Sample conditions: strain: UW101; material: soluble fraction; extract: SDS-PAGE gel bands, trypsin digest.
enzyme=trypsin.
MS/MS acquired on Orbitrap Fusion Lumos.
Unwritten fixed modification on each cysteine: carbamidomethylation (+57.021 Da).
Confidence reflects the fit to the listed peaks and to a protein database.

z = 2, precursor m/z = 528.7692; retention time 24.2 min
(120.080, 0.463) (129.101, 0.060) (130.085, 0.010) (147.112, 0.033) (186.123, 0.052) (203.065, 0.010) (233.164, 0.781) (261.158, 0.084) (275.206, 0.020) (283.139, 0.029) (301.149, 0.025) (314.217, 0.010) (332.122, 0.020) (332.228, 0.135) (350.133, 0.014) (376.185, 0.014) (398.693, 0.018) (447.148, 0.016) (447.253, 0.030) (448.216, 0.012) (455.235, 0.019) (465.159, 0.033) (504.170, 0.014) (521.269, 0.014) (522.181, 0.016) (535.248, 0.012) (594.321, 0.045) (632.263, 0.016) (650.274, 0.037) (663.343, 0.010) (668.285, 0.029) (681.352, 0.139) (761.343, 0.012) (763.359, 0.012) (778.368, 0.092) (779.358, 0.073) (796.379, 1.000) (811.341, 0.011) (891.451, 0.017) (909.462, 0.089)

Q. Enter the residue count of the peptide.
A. Residues: 9.

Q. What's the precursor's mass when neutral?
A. Computed: 1055.524 Da. Method: (m/z − 1.00728) × 2.

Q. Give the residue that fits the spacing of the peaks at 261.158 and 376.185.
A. The spacing comes out at 115.027. That corresponds to asparagine (N) with deamidation, residue mass 115.027.

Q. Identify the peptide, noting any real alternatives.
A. FIN[+0.9840]SFDGKK
Confidence in the match: 99%

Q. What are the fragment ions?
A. y1 +K 147.112; y2 +K 275.206; y3 +G 332.228; y4 +D 447.253; y5 +F 594.321; y6 +S 681.352; y7 +N[+0.9840] 796.379; y7++ 398.693; y8 +I 909.462; y8++ 455.235; b2 +FI 261.158; b3 +N[+0.9840] 376.185; y1-H2O 129.101; y1-NH3 130.085; y3-H2O 314.217; y6-H2O 663.343; y7-H2O 778.368; y7-NH3 779.358; y8-H2O 891.451; a2 233.164; GK internal 186.123; N[+0.9840]S internal 203.065; DGK internal 301.149; N[+0.9840]SF-H2O internal 332.122; N[+0.9840]SF internal 350.133; FDGK internal 448.216; N[+0.9840]SFD internal 465.159; imm. F 120.080